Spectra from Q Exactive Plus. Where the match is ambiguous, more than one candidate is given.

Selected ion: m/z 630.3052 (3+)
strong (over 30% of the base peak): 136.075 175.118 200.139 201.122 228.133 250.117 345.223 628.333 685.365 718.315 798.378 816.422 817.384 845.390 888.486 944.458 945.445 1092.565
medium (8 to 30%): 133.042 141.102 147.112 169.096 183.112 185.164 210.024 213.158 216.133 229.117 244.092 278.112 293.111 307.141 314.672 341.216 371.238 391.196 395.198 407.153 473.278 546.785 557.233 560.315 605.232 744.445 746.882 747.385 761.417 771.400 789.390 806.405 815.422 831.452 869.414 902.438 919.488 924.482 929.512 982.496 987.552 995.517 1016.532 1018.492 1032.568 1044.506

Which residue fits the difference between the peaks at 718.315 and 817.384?
Subtraction gives 99.069, which matches the residue mass of valine (V) (99.068).

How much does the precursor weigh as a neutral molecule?
First m/z − 1.00728, then × 3: 1887.894 Da.

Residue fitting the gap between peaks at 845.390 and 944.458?
Gap of 99.068 observed, consistent with residue mass 99.068 for valine (V).

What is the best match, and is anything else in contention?
MSRDDLVQVC[Carbamidomethyl]GPADGIR (almost certain, 99%)

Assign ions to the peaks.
[(133.04, "imm C(cam)"), (175.12, "y1"), (244.09, "ADG internal"), (314.67, "y6++"), (341.22, "LVQ internal"), (345.22, "y3"), (605.23, "b5"), (628.33, "y6"), (685.37, "y7"), (718.32, "b6"), (789.39, "a7"), (817.38, "b7"), (845.39, "y8"), (944.46, "y9"), (945.45, "b8"), (1044.51, "b9")]

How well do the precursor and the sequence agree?
A theoretical m/z of 630.3050 puts the error at +0.3 ppm.

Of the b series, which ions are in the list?
b5, b6, b7, b8 and b9.